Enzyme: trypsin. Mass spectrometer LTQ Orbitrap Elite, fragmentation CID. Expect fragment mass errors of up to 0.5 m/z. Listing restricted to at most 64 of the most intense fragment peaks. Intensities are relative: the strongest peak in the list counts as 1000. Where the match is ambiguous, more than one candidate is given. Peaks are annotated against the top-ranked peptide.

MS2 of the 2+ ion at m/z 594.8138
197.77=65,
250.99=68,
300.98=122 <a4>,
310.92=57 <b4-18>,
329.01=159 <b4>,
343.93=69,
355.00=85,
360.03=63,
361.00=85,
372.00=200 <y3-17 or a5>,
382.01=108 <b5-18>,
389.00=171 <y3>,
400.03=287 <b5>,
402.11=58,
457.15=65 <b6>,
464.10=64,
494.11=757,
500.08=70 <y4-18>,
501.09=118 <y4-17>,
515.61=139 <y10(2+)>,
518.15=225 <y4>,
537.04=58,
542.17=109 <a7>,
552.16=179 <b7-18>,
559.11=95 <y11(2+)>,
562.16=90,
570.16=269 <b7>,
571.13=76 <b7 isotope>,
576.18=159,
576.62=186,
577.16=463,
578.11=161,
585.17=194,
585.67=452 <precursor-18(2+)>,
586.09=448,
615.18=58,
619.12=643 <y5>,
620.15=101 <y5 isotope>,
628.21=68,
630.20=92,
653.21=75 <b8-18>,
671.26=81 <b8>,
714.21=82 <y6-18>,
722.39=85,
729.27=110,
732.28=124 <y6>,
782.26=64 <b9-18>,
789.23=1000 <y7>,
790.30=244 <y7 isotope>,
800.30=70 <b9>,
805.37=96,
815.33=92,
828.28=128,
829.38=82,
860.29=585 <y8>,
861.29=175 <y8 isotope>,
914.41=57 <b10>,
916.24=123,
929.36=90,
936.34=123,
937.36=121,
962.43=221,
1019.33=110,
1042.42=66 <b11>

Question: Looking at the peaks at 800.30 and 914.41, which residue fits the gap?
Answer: Between the peaks lies a gap of 114.11, matching asparagine (N), for which the residue mass is 114.04.

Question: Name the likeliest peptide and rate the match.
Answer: ASGLAGLTENQK
Confidence: 99%
Not ruled out: -

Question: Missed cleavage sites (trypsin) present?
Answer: There are none.

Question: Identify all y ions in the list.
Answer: y3, y4, y5, y6, y7, y8, y10 and y11.

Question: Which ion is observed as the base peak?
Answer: mz=789.23; ion=y7; description=the last 7 residues (GLTENQK), charge 1+

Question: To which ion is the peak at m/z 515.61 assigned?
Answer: The ion observed at m/z 515.61 is y10(2+). It represents the last 10 residues (GLAGLTENQK), charge 2+.